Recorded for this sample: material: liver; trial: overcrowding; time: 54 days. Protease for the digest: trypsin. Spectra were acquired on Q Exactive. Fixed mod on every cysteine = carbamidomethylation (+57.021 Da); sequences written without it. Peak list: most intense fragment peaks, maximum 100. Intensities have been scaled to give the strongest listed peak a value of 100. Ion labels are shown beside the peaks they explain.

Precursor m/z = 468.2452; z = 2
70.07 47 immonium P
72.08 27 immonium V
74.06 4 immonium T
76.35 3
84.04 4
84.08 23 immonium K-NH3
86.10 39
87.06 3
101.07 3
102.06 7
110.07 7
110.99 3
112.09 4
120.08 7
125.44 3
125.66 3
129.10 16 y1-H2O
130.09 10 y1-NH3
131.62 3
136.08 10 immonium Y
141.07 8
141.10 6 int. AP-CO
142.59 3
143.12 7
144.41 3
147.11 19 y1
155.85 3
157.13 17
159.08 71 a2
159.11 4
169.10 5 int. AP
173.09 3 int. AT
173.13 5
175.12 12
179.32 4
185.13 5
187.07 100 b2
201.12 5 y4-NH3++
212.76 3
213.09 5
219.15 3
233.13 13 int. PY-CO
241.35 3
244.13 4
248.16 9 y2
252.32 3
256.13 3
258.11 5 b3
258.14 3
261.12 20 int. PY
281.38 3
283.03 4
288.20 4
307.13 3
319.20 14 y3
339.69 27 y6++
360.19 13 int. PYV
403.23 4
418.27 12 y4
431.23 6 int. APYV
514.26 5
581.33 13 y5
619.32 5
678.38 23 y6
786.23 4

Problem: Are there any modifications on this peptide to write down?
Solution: Nope.

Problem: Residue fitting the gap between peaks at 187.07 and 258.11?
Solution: With a residue mass of 71.04, alanine (A) matches the gap of 71.04.

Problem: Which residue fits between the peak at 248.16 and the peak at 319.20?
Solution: Taking the difference yields 71.04, in agreement with alanine (A), residue mass 71.04.

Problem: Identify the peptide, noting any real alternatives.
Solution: DAAPYVATK
Match confidence: 99%

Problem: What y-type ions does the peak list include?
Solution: y1, y2, y3, y4, y5 and y6.